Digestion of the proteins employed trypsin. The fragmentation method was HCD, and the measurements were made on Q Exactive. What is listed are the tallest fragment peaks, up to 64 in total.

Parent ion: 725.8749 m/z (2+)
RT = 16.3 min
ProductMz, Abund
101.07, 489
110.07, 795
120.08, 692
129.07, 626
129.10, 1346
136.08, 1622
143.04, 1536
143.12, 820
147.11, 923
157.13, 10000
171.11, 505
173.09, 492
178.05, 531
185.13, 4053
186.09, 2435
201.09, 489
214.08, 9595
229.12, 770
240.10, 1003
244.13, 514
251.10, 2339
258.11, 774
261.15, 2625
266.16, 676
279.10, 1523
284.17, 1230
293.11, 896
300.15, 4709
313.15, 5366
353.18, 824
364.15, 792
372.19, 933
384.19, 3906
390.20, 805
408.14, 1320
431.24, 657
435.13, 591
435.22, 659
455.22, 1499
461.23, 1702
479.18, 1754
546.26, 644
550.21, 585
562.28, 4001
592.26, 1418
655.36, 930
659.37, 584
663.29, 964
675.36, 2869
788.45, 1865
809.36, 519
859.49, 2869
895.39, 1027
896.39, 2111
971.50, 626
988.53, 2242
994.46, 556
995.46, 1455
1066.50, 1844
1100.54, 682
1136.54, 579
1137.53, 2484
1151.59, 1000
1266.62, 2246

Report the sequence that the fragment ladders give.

Precursor at m/z 725.8749 and 2+, hence neutral mass 1449.735 Da.

y series (read from the C-terminus; start 19.018, water plus a proton):
y1 147.11: +128.09 = K
y2 261.15: +114.04 = N
y3 390.20: +129.05 = E
y4 461.23: +71.03 = A
y5 562.28: +101.05 = T
y6 675.36: +113.08 = L/I
y7 788.45: +113.09 = L/I
y8 859.49: +71.04 = A
y9 988.53: +129.04 = E
y10 1151.59: +163.06 = Y
y11 1266.62: +115.03 = D
Remainder from the last y ion to MH+: 184.12 = possibly A + L/I

b ions in order from the N-terminus, measured from a proton (1.007):
b2 185.13: +184.12 = possibly A + L/I
b3 300.15: +115.02 = D
b5 592.26: +292.11 = possibly E + Y
b6 663.29: +71.03 = A

What the steps support is <184.12>DYEALLTAENK; they leave the rest open. I and L are not distinguished.

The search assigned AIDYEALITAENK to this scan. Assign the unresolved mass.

The gap of 184.12 is AI, calculated 184.121.
Whole peptide: calculated 1449.735 Da, measured 1449.735.

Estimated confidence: 99%
Peaks accounted for:
- a2, 157.13
- b3, 300.15
- b2, 185.13
- y5, 562.28
- y6, 675.36
- y8, 859.49
- y2, 261.15
- internal DY-CO, 251.10
- y11, 1266.62
- y9, 988.53
- y7, 788.45
- internal DYEA, 479.18
- y4, 461.23
- Y immonium, 136.08
- internal DY, 279.10
- b5, 592.26
- y1-H2O, 129.10
- internal DYE, 408.14
- y10, 1151.59
- b6, 663.29
- y3-H2O, 372.19
- y1, 147.11
- internal YE, 293.11
- y3, 390.20
- internal YEA, 364.15
- internal ID, 229.12
- y9-NH3, 971.50
- y2-NH3, 244.13
- internal TA, 173.09
- internal EA, 201.09